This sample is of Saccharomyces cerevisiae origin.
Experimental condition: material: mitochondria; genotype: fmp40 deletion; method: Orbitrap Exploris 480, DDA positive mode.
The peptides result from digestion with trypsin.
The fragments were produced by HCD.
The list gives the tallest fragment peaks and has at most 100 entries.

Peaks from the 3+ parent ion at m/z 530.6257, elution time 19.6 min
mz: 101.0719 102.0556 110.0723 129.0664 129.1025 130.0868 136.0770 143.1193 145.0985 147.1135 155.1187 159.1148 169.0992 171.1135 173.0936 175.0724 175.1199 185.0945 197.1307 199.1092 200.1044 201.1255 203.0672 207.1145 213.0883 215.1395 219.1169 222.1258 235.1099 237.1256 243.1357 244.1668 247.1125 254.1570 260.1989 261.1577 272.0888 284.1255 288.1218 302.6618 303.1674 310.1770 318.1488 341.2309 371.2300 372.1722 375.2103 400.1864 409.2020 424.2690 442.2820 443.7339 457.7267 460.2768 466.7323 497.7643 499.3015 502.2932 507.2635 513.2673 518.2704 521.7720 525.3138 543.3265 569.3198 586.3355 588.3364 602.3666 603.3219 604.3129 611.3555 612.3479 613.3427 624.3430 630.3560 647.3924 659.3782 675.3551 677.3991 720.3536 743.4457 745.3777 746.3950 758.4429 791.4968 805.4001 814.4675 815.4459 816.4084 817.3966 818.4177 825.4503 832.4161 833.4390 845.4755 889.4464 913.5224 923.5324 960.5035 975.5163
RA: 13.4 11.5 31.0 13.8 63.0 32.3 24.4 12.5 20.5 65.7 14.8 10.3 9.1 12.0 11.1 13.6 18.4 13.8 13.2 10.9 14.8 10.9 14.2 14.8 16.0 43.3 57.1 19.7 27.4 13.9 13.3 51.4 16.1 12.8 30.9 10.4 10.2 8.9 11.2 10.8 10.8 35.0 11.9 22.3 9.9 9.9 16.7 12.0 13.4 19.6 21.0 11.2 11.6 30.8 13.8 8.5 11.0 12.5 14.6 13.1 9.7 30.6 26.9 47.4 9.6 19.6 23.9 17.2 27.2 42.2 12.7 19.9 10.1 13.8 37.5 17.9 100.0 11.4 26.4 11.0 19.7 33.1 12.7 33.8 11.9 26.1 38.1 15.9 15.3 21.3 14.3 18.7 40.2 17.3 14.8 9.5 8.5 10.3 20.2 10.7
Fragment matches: y1 +K = 147.1135, y2 +L = 260.1989, y4 +AE = 460.2768, y5 +Q = 588.3364, y6 +A = 659.3782, y7 +V = 758.4429, y8 +S = 845.4755, y9 +N(+0.98) = 960.5035, b3 +RAI = 341.2309, b4 +T = 442.2820, b5 +T = 543.3265, b6 +S = 630.3560, b7 +N(+0.98) = 745.3777, b8 +S = 832.4161, y1-H2O = 129.1025, y1-NH3 = 130.0868, y3-H2O = 371.2300, y4-NH3++ = 222.1258, b4-H2O = 424.2690, b5-H2O = 525.3138, b6-H2O = 612.3479, b9-NH3++ = 457.7267, a6 = 602.3666, AQAE internal = 400.1864, imm(Q) = 101.0719, imm(E) = 102.0556
Ranked matches:
- RAITTSN(+0.98)SVAQAELK | 0.99
Modified residues: deamidation on N7
Intensity explained: 38%
Taxon: Saccharomyces cerevisiae
Order not shown by the fragments: R1-I3, A12-E13